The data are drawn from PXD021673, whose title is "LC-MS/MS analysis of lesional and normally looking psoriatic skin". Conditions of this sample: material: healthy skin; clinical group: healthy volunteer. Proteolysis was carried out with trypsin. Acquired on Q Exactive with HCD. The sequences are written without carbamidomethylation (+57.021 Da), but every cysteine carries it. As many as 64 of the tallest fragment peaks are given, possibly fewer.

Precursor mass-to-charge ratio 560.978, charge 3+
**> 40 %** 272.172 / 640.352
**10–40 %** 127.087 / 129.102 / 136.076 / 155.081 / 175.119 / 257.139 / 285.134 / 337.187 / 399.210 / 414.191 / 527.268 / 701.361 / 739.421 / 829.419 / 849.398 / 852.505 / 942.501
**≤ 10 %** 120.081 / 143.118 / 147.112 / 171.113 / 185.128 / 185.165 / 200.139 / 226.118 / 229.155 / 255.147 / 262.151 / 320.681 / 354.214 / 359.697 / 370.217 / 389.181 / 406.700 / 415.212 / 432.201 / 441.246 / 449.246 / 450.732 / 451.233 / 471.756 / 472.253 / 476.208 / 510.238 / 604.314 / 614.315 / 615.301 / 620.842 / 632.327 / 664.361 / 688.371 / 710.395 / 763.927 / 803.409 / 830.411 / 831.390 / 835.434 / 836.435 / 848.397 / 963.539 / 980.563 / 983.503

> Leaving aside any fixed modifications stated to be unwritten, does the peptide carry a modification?
No, there is none to report.

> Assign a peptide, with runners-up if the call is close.
1. GPAKSPYQLVLQHSR (prob. 0.99)

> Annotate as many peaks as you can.
| m/z | ion |
|---|---|
| 175.119 | y1+ |
| 262.151 | y2+ |
| 399.210 | y3+ |
| 527.268 | y4+ |
| 640.352 | y5+ |
| 320.681 | y5++ |
| 739.421 | y6+ |
| 370.217 | y6++ |
| 852.505 | y7+ |
| 980.563 | y8+ |
| 620.842 | y10++ |
| 664.361 | y11++ |
| 763.927 | y13++ |
| 155.081 | b2+ |
| 226.118 | b3+ |
| 354.214 | b4+ |
| 441.246 | b5+ |
| 701.361 | b7+ |
| 829.419 | b8+ |
| 415.212 | b8++ |
| 942.501 | b9+ |
| 471.756 | b9++ |
| 710.395 | b13++ |
| 510.238 | y4-NH3+ |
| 963.539 | y8-NH3+ |
| 337.187 | b4-NH3+ |
| 406.700 | b8-NH3++ |
| 127.087 | a2+ |
| 200.139 | internal-AK |
| 389.181 | internal-PYQ |
| 136.076 | imm Y |

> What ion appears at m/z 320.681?
The signal at m/z 320.681 corresponds to y5++, namely the last 5 residues (LQHSR), charge 2+.

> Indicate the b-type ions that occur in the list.
b2, b3, b4, b5, b7, b8, b9 and b13.